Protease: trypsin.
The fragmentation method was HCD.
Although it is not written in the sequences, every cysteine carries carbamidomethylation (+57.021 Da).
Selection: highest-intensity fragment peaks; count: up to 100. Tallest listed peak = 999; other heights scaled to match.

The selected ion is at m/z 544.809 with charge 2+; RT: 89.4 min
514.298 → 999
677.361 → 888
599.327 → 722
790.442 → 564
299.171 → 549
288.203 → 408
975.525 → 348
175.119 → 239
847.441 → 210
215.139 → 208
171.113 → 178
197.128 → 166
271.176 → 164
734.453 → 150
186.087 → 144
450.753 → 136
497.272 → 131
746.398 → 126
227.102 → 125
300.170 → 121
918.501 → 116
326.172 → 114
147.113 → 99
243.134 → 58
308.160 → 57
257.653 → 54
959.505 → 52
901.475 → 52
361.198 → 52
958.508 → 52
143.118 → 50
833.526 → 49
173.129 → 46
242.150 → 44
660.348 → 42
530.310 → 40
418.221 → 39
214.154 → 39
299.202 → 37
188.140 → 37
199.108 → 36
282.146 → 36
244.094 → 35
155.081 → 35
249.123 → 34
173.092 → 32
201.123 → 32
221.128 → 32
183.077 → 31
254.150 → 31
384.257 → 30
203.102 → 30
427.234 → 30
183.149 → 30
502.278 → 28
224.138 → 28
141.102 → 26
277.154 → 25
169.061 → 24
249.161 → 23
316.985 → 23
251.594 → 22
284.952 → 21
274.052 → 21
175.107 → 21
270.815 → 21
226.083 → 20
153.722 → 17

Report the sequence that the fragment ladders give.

The precursor is at m/z 544.809, its charge is 2+, and its neutral mass is 1087.603 Da.

y fragments, read from the C-terminus, starting with one water and one proton (19.018):
y1 175.119: +156.101 = R
y2 288.203: +113.084 = L/I
y4 514.298: +226.095 = a gap that fits E + P (order open)
y5 677.361: +163.063 = Y
y6 790.442: +113.081 = L/I
y7 918.501: +128.059 = Q
y8 975.525: +57.024 = G
Beyond the last y ion, up to the whole peptide (MH+): 113.09 = L/I

b ladder as read from the N-terminus, with a proton (1.007) as the base:
b2 171.113: +170.106 = a gap that fits A + V, or G + L/I (order open)
b3 299.171: +128.058 = Q

From these steps alone: LGQLY(226.095 Da)LR. Any L could be I.

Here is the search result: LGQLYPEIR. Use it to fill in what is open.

226.095 = PE (calculated 226.095)
Its calculated mass is 1087.603 Da, and the precursor gives 1087.603.

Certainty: 99%
Assignments:
143.118 → a_2
171.113 → b_2
175.119 → y_1
186.087 → int. GQ
199.108 → int. PE-CO
214.154 → int. QL-CO
215.139 → int. EI-CO
227.102 → int. PE
242.150 → int. QL
243.134 → int. EI
249.161 → int. LY-CO
257.653 → y_4++
271.176 → a_3
277.154 → int. LY
282.146 → b_3-NH3
288.203 → y_2
299.171 → b_3
450.753 → y_7-H2O++
497.272 → y_4-NH3
514.298 → y_4
677.361 → y_5
790.442 → y_6
901.475 → y_7-NH3
918.501 → y_7
975.525 → y_8